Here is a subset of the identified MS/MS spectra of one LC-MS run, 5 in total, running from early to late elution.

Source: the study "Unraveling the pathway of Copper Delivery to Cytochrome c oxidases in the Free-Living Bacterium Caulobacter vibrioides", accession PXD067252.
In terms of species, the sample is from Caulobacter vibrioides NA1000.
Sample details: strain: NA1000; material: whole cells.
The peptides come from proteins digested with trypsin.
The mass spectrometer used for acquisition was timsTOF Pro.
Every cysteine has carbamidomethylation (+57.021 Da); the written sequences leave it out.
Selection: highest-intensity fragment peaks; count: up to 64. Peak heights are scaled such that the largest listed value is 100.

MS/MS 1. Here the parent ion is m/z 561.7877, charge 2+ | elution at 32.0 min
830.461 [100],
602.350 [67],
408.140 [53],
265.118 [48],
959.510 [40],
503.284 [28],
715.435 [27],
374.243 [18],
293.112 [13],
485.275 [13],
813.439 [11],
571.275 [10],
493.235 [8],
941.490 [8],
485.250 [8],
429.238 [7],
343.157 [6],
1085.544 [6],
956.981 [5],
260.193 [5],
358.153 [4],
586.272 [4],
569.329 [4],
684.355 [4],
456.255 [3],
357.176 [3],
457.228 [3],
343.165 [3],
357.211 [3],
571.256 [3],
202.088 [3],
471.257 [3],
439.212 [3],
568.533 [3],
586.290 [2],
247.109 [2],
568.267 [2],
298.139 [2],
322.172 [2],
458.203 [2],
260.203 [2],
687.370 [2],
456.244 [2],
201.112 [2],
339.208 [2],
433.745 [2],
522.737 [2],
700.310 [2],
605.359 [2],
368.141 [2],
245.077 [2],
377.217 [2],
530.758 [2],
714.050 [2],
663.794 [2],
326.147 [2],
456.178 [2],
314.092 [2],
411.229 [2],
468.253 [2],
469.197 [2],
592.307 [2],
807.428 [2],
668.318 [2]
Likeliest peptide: YEDIVENLK (prob. 0.99)
Intensity explained: 76% | Organism: Caulobacter vibrioides
Assignments: 830.461 -> y7 | 602.350 -> y5 | 408.140 -> b3 | 265.118 -> a2 | 959.510 -> y8 | 503.284 -> y4 | 715.435 -> y6 | 374.243 -> y3 | 293.112 -> b2 | 485.275 -> y4-H2O | 813.439 -> y7-NH3 | 941.490 -> y8-H2O | 260.193 -> y2 | 357.176 -> internal ENL | 457.228 -> internal EDIV | 357.211 -> y3-NH3 | 471.257 -> y8-H2O^2 | 456.244 -> internal IVEN | 245.077 -> internal ED

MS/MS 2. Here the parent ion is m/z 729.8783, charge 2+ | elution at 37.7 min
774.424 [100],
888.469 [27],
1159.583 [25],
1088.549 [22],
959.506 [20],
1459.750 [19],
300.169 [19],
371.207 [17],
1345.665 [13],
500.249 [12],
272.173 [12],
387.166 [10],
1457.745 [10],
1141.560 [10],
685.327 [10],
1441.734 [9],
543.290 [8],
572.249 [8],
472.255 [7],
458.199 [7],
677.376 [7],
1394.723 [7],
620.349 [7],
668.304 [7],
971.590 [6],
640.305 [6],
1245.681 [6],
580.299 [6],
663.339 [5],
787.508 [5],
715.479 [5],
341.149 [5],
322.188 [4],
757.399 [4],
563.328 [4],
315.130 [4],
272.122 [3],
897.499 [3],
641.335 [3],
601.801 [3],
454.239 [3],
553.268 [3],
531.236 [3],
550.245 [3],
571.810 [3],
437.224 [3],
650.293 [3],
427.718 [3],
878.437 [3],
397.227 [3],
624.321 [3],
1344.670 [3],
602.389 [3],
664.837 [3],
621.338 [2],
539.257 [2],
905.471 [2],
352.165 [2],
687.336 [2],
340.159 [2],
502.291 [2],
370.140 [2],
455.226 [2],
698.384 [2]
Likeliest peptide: IWAEANPGGGALFR (prob. 0.99)
Intensity explained: 68% | Organism: Caulobacter vibrioides
Assignments: 774.424 -> y8 | 888.469 -> y9 | 1159.583 -> y12 | 1088.549 -> y11 | 959.506 -> y10 | 300.169 -> b2 | 371.207 -> b3 | 1345.665 -> y13 | 500.249 -> b4 | 272.173 -> a2 | 387.166 -> internal WAE | 1141.560 -> y12-H2O | 685.327 -> b6 | 472.255 -> a4 | 458.199 -> internal WAEA | 677.376 -> y7 | 620.349 -> y6 | 668.304 -> b6-NH3 | 580.299 -> y12^2 | 322.188 -> y2 | 757.399 -> y8-NH3 | 563.328 -> y5 | 315.130 -> internal EAN | 272.122 -> internal AEA | 553.268 -> b5-H2O | 340.159 -> internal ANPG

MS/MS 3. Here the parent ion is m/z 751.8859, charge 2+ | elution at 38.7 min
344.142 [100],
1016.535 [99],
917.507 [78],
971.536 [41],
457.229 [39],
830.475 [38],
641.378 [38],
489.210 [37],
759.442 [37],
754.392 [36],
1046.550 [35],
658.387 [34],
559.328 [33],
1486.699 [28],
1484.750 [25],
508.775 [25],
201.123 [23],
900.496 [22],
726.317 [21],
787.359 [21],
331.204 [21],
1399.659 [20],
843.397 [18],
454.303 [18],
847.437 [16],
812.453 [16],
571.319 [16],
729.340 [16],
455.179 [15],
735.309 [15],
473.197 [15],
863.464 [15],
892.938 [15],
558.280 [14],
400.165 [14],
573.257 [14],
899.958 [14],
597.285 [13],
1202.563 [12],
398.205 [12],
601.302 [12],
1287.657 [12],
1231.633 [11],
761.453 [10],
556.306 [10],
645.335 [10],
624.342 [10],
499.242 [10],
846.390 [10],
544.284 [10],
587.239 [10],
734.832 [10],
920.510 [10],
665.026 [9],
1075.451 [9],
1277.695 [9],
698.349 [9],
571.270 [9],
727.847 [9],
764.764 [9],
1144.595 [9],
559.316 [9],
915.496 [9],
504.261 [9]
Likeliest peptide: DLDLESATVEVGVR (prob. 0.99)
Intensity explained: 36% | Organism: Caulobacter vibrioides
Assignments: 344.142 -> b3 | 917.507 -> y9 | 457.229 -> b4 | 830.475 -> y8 | 759.442 -> y7 | 1046.550 -> y10 | 658.387 -> y6 | 201.123 -> a2 | 900.496 -> y9-NH3 | 726.317 -> b7-H2O | 331.204 -> y3 | 812.453 -> y8-H2O | 571.319 -> y11-H2O^2 | 559.316 -> y5

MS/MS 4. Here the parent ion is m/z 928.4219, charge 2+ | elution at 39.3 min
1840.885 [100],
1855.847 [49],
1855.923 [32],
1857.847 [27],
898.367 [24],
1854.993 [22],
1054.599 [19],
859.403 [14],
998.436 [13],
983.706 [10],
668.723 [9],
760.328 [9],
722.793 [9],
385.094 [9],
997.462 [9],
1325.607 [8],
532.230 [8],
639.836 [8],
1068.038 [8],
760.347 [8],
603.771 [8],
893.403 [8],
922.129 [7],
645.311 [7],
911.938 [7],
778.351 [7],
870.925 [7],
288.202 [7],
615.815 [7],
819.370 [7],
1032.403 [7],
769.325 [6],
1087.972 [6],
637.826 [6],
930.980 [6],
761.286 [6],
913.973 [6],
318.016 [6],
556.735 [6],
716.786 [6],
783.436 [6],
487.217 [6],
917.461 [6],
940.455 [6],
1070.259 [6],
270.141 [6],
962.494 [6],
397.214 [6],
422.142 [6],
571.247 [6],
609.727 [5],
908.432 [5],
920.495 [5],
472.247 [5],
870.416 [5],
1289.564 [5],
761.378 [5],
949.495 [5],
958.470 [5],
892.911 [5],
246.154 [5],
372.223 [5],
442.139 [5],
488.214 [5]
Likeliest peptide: TAETELDVVEGM[+15.9949]QFDR (prob. 0.90)
Intensity explained: 12% | Organism: Caulobacter vibrioides
Assignments: 898.367 -> y7 | 859.403 -> b8 | 760.328 -> b7 | 532.230 -> b5 | 645.311 -> b6 | 769.325 -> y6 | 940.455 -> b9-H2O | 958.470 -> b9

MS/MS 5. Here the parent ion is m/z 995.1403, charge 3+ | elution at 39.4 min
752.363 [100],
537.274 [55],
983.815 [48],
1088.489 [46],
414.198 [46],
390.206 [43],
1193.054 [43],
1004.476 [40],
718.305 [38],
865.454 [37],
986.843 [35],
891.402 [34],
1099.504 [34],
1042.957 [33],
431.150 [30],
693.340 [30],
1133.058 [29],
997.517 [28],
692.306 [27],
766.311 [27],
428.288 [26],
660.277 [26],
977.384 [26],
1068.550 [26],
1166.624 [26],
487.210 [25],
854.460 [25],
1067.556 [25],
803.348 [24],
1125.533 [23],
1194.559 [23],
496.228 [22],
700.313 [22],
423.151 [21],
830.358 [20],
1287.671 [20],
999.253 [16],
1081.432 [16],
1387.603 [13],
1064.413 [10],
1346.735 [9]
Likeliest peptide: TEQEATGNYSTGFTTQTVTTLGGTFSQR (prob. 0.90)
Intensity explained: 31% | Organism: Caulobacter vibrioides
Assignments: 752.363 -> y7 | 537.274 -> y4 | 390.206 -> y3 | 865.454 -> y8 | 660.277 -> b6 | 977.384 -> b9-NH3 | 1166.624 -> y11 | 1067.556 -> y10 | 1125.533 -> y21-NH3^2 | 1081.432 -> b10 | 1064.413 -> b10-NH3